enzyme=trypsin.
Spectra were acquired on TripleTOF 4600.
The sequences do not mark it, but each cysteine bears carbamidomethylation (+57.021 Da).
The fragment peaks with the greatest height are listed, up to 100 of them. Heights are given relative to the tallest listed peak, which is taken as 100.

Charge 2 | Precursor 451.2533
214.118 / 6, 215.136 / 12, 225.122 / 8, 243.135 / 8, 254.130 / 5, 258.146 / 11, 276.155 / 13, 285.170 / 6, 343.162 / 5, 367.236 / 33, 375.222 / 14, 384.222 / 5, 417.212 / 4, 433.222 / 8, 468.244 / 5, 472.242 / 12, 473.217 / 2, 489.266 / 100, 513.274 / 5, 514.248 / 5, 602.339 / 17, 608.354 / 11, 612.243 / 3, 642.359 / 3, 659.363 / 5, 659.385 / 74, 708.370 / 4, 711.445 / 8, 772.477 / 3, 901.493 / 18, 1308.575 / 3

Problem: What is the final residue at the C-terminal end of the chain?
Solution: Lysine (K).

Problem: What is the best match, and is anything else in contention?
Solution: ELGINVEK
Chance of being right: 0.99

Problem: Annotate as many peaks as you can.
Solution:
214.118  NV internal
215.136  a2
225.122  b2-18
243.135  b2
258.146  y2-18
276.155  y2
343.162  NVE internal
375.222  y3
384.222  GINV internal
472.242  y4-17
489.266  y4
602.339  y5
659.363  y6
901.493  precursor

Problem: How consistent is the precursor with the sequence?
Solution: The computed m/z is 451.2531; the error is therefore +0.4 ppm.

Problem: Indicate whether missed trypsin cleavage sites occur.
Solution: There are none.

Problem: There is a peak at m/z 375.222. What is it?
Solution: The signal at m/z 375.222 is annotated y3: the last 3 residues (VEK), charge 1+.

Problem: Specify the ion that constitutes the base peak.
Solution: For m/z 489.266, the assignment is y4: the last 4 residues (NVEK), charge 1+.